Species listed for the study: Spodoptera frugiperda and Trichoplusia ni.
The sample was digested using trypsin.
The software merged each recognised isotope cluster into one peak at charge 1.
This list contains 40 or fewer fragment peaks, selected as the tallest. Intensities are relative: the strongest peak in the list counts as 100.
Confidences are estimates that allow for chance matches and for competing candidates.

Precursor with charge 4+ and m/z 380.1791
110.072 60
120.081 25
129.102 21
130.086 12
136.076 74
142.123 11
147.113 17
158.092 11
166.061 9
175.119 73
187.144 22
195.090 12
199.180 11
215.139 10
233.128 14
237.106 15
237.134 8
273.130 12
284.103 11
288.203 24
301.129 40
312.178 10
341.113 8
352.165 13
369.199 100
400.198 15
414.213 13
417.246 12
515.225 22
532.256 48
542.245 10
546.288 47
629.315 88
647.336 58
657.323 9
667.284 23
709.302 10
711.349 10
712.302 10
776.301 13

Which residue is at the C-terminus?
R = arginine.

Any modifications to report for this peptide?
Modified: yes (oxidation on M6).

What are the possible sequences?
LYHVDM[Oxidation]NPYGHR
ID confidence: 99%

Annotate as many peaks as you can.
369.199 -> y3, 629.315 -> y5, 136.076 -> immonium Y, 175.119 -> y1, 110.072 -> immonium H, 301.129 -> internal-YH, 515.225 -> internal-YHVD, 400.198 -> internal-YHV, 414.213 -> b3, 158.092 -> y1-17, 312.178 -> y2, 711.349 -> b6-64, 237.134 -> internal-HV

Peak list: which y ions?
y1, y2, y3 and y5.

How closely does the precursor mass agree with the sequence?
Error in ppm: -0.6 (calculated m/z 380.1793).

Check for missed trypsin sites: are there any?
No site was missed.